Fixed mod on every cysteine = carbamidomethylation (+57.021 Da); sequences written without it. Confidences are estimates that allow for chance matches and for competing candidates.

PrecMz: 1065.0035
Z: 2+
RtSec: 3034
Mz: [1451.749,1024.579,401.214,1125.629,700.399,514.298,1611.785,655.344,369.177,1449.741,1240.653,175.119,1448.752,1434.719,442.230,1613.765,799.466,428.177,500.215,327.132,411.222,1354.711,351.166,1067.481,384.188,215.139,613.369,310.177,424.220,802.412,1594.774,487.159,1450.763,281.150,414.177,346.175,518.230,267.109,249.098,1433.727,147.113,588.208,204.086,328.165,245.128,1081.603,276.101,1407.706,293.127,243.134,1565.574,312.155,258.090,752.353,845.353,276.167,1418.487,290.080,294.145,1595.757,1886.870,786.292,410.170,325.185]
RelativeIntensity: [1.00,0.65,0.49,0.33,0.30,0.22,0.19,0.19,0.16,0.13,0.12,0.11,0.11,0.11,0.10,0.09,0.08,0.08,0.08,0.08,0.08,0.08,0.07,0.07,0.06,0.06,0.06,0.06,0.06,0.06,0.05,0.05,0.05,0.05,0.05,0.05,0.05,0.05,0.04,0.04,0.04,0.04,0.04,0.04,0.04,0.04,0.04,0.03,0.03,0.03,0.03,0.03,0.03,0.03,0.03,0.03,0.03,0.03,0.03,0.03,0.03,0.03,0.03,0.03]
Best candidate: ELSGMCPNDTPQVSVLPER [very strong, 99%]
Formula: C88H145N25O32S2; Theoretical neutral mass: 2127.9929 Da; Intensity explained: 69%; Backbone bonds with an ion: 12 of 18; Neutral mass: 2127.992 Da
Assigned peaks: 175.119 y1 | 401.214 y3 | 514.298 y4 | 613.369 y5 | 700.399 y6 | 799.466 y7 | 1024.579 y9 | 1125.629 y10 | 1240.653 y11 | 1451.749 y13 | 1611.785 y14 | 1886.870 y17 | 243.134 b2 | 518.230 b5 | 384.188 y3-NH3 | 1433.727 y13-H2O | 1434.719 y13-NH3 | 312.155 b3-H2O | 369.177 b4-H2O | 500.215 b5-H2O | 215.139 a2 | 258.090 int(CP) | 276.101 int(SGM) | 325.185 int(PQV) | 327.132 int(PND) | 428.177 int(PNDT) | 487.159 int(CPND)

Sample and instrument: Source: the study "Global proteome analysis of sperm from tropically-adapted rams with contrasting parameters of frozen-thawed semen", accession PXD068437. The sample material stems from Ovis aries. Sample conditions: strain: hair sheep. Proteins were subjected to digestion with trypsin. The data come from Q Exactive Plus.